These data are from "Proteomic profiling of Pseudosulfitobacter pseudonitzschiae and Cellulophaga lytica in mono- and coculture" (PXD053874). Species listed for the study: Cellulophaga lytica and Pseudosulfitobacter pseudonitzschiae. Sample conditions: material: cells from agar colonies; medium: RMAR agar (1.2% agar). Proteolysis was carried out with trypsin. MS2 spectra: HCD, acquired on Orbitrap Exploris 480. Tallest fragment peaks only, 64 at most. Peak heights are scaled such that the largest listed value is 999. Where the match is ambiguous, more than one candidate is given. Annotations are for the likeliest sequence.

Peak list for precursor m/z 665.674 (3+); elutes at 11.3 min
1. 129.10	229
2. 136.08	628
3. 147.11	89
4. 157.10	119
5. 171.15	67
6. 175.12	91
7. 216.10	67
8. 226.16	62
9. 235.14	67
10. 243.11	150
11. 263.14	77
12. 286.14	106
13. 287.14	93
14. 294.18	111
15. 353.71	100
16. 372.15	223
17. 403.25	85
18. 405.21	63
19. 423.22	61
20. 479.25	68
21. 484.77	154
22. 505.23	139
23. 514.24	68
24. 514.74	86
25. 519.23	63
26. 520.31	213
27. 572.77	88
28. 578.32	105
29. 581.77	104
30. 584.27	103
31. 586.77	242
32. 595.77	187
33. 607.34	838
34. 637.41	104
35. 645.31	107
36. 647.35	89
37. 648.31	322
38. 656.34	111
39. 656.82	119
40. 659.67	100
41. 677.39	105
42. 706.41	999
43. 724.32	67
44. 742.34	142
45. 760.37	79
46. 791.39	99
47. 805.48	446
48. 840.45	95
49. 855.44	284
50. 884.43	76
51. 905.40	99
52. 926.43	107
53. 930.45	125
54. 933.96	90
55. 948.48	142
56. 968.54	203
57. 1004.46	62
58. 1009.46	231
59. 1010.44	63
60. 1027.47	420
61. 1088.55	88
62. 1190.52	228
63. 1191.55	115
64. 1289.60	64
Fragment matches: 129.10 a2; 136.08 imm. Y; 147.11 y1; 157.10 b2; 226.16 internal-PK; 235.14 internal-YV-CO; 263.14 internal-YV; 286.14 b3; 353.71 y7++; 403.25 y8++; 484.77 y9++; 505.23 b10-H2O++; 514.24 b10++; 520.31 y5; 584.27 internal-PKNED; 586.77 b11-H2O++; 595.77 b11++; 607.34 y6; 645.31 b12++; 659.67 precursor-H2O+++; 706.41 y7; 805.48 y8; 855.44 y16++; 926.43 b9; 948.48 y18++; 968.54 y9; 1009.46 b10-H2O; 1010.44 b10-NH3; 1027.47 b10; 1190.52 b11; 1289.60 b12
Rank 1: VGEPKNEDGTYVVSGSTKK, 0.99
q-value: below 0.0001 | Protein: Peptidase M28 (Celly_3141, F0RE03) | Protein positions: 165-183 | Residues whose order the peaks leave open: P4-G9, G15-K18